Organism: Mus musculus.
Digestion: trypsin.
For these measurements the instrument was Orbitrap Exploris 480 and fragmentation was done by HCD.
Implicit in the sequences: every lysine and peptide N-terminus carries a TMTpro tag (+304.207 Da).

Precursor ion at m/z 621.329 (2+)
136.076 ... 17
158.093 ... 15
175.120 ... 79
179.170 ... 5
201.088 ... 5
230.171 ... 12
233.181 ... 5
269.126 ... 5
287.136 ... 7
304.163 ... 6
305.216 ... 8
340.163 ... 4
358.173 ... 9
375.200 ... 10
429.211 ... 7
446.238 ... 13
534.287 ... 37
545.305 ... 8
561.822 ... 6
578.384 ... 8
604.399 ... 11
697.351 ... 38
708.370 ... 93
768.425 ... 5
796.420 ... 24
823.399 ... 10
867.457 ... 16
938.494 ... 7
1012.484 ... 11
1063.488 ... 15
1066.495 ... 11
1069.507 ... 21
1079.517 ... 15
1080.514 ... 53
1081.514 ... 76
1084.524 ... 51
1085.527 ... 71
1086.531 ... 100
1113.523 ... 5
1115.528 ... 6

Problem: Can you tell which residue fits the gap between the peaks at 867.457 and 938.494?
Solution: With a residue mass of 71.037, alanine (A) matches the gap of 71.037.

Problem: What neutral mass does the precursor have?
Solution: 1240.643 Da, where the mass equals 2 times (m/z − 1.00728).

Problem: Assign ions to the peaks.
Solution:
y1	175.12
y2	304.16
y3	375.20
y4	446.24
y5	545.31
y6	708.37
y7	823.40
b2	534.29
b3	697.35
b4	796.42
b5	867.46
b6	938.49
y1-NH3	158.09
y2-NH3	287.14
y3-NH3	358.17
y4-NH3	429.21
a4	768.43
internal AE	201.09
imm(Y)	136.08
tag ion	305.22

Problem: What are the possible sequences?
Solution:
1. NDYVAAER 0.99

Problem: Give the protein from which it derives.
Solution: Gamma-soluble NSF attachment protein (Napg, Q9CWZ7), residues 208 to 215.

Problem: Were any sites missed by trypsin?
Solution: Zero.

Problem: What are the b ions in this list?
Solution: b2, b3, b4, b5 and b6.